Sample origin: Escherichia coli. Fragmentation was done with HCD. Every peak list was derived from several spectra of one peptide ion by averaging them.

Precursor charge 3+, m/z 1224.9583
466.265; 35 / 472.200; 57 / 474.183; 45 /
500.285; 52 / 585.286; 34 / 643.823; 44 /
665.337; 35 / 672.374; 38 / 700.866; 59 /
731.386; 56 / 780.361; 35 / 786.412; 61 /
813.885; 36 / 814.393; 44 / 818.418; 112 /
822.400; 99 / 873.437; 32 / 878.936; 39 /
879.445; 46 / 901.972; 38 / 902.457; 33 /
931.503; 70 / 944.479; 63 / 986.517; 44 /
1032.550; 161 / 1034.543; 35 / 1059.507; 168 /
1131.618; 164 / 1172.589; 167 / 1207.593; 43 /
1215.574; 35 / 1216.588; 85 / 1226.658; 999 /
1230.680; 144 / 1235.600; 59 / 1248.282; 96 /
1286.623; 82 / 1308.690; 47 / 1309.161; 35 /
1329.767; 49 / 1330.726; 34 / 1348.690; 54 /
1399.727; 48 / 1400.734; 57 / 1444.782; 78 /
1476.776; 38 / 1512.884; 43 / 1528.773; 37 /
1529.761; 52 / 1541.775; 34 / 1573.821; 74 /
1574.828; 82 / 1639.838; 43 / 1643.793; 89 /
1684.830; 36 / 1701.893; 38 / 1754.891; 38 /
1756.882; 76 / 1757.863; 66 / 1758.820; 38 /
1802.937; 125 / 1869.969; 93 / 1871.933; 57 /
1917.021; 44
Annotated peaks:
1059.507,b(10)+
1172.589,b(11)+
1131.618,y(10)+
1032.550,y(9)+
1230.680,y(11)+
818.418,y(7)+
822.400,b(15)++
1869.969,b(17)+
1643.793,b(15)+
1286.623,b(12)+
1574.828,y(14)+ isotope
1444.782,y(13)+
1756.882,b(16)+
1573.821,y(14)+
931.503,y(8)+
1757.863,b(16)+ isotope
944.479,b(9)+
786.412,b(7)+
472.200,internal NLED
1400.734,y(25)++
731.386,y(6)+
500.285,b(4)+
1529.761,b(14)+ isotope
1329.767,y(12)+
1399.727,b(13)+
879.445,b(16)++ isotope
814.393,b(15)-NH3++ isotope
643.823,b(12)++
1917.021,y(17)+
878.936,b(16)++
672.374,b(6)+
1754.891,b(32)-H2O++
1528.773,b(14)+
813.885,b(15)-NH3++
1684.830,y(15)-H2O+
466.265,y(4)+
902.457,y(16)++
873.437,b(8)+
Matches: {"RTEITANSADINLEDLITQ[Deamidated]EDVVVTLSHQGYVK": 0.70, "RTEITANSADIN[Deamidated]LEDLITQEDVVVTLSHQGYVK": 0.30}
The site of the modification is ambiguous.
Species: Escherichia coli